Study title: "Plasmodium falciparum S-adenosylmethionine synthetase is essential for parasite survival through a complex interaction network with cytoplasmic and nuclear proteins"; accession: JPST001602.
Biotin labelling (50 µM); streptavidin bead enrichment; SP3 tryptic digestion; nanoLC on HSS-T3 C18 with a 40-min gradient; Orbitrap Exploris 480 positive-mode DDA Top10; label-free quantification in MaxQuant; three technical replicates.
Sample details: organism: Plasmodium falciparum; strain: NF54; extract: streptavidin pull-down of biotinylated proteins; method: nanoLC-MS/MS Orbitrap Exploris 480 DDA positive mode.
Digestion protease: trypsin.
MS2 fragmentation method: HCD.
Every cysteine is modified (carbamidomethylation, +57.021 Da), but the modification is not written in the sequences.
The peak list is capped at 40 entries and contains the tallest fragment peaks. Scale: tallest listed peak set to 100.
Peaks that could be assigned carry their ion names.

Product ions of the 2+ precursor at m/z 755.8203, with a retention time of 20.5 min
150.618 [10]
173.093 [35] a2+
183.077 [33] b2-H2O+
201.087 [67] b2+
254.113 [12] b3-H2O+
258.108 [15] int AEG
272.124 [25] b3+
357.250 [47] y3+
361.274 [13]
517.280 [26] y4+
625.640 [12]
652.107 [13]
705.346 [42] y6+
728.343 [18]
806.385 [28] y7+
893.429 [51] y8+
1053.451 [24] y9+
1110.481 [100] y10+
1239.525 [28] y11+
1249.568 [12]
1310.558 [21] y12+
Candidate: EAAEGCSTGMCPLK [0.99]
Modified residues: only the fixed ones
Precursor mass error: -0.1 ppm
Matched intensity: 88%
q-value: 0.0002